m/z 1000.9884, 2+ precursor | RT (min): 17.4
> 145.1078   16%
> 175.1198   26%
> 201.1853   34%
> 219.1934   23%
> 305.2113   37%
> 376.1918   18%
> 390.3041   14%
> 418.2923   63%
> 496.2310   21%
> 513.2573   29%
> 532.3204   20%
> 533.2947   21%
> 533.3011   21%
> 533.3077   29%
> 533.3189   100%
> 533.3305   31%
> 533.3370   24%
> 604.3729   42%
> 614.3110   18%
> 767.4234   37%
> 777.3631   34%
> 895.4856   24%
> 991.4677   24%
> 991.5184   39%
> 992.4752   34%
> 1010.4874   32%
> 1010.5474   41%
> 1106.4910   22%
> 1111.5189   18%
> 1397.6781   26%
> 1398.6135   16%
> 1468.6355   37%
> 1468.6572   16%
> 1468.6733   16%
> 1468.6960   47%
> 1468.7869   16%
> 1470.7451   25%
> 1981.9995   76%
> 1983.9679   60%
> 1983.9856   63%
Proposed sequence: [+304.2054]-IDAYQDTLYTHSNR
How sure: 99%
PTMs: an iTRAQ 8-plex tag on the N-terminus; Calculated monoisotopic mass: 1999.9906 Da; Matched intensity: 38%; Bond coverage: 9 of 13; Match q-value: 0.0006; From protein: Pectinesterase (Ahy_A05g025042, A0A445D7V0); Organism: Arachis hypogaea; Neutral mass: 1999.962 Da; Residues the ladder does not order: A3-Y4, D6-L8, S12-N13
Peak annotations:
175.12,y1
305.21,whole tag
376.19,y3
390.30,a1
418.29,b1
496.23,y4-NH3
513.26,y4
533.32,b2
614.31,y5
767.42,b4
777.36,y6
895.49,b5
992.48,precursor-NH3^2
1468.67,y12
1470.75,b10-H2O

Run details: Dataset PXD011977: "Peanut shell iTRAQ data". In terms of species, the sample is from Arachis hypogaea. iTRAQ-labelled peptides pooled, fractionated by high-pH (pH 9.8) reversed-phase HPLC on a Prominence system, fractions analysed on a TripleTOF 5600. Sample conditions: run type: fraction series; material: shell; extract: high-pH reversed-phase peptide fraction; itraq channels: mixed treatment conditions. Protease for the digest: trypsin. Spectra were acquired on TripleTOF 5600.